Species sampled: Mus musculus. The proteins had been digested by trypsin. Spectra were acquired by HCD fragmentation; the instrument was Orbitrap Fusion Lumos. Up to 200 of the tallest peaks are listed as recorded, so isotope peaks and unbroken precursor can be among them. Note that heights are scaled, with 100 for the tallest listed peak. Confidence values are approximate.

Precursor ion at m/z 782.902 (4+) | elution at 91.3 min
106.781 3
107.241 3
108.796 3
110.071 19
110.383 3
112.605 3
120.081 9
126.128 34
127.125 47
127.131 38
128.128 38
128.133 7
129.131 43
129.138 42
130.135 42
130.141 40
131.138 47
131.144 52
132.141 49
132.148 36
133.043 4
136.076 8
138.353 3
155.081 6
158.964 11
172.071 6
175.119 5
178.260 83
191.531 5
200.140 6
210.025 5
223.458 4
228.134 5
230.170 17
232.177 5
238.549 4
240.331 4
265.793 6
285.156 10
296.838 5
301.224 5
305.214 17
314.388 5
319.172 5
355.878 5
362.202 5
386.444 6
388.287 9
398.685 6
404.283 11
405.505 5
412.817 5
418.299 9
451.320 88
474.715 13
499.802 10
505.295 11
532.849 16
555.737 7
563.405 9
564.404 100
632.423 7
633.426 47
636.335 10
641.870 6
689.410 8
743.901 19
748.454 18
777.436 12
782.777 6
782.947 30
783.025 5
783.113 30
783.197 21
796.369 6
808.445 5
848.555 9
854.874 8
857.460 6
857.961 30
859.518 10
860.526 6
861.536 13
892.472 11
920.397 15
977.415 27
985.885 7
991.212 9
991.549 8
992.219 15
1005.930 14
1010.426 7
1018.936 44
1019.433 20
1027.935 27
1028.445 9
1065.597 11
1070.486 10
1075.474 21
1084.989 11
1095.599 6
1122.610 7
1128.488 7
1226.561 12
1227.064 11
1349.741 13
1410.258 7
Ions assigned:
ion	m/z
imm. H	110.071
reporter ion	126.128
reporter ion	127.125
reporter ion	127.131
reporter ion	128.128
reporter ion	128.133
reporter ion	129.131
reporter ion	129.138
reporter ion	130.135
reporter ion	130.141
reporter ion	131.138
reporter ion	131.144
reporter ion	132.141
reporter ion	132.148
imm. C(cam)	133.043
int(LGN)	285.156
tag ion	305.214
y1	451.320
b2	505.295
y2	564.404
b3	636.335
b4	796.369
y5	848.555
b12(2+)	854.874
b13(2+)	920.397
b14(2+)	977.415
b15-H2O(2+)	1018.936
b15-H2O(2+) M+1	1019.433
b15(2+)	1027.935
b15(2+) M+1	1028.445
b16-H2O(2+)	1075.474
b7	1128.488
b19(2+)	1226.561
b19(2+) M+1	1227.064
Peptide: [+304.2071]-AEMC[+57.0215]C[+57.0215]TALNSEHMNTLLGNILK[+304.2071] (near certain)
Modifications: a TMTpro tag on the N-terminus, carbamidomethylation on C4, carbamidomethylation on C5 and a TMTpro tag on K22; Theoretical neutral mass: 3127.5784 Da; Cleavages seen: 12 of 21; Source protein: Ryanodine receptor 2 (Ryr2, E9Q401); Protein's organism: Mus musculus